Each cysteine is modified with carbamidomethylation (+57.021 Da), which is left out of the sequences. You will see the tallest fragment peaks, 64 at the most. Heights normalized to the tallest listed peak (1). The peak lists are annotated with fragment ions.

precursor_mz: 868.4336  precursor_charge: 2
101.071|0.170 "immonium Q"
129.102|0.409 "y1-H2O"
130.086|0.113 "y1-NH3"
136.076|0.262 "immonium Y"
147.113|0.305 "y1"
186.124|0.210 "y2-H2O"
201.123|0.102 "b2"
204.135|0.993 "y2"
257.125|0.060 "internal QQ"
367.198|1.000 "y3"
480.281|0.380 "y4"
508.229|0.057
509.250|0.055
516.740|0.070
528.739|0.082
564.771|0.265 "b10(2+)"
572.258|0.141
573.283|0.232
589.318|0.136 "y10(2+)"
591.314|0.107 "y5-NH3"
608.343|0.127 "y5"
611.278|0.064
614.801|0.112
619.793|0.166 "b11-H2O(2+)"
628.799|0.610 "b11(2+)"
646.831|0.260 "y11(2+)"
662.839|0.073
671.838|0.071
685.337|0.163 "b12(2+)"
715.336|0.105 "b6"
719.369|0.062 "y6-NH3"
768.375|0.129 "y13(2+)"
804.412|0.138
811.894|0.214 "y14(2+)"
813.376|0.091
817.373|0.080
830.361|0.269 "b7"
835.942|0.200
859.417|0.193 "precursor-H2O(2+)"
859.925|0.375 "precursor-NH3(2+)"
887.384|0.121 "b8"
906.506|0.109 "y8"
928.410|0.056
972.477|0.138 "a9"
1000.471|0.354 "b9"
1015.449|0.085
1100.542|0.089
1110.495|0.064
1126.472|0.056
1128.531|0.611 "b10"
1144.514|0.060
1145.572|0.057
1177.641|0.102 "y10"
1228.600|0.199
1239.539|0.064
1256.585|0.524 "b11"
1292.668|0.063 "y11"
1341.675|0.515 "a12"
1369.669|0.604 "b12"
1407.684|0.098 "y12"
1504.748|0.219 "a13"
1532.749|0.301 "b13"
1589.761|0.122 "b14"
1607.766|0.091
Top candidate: LSQDDRDGLQQLYGK
Confidence: 99%
Molecular formula: C73H118N22O27
Explained intensity: 83%
Bonds covered: 14 of 14
Neutral mass: 1734.853 Da
Order taken from the database: none

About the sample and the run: Method used for fragmentation: HCD. Material: synthetic peptides.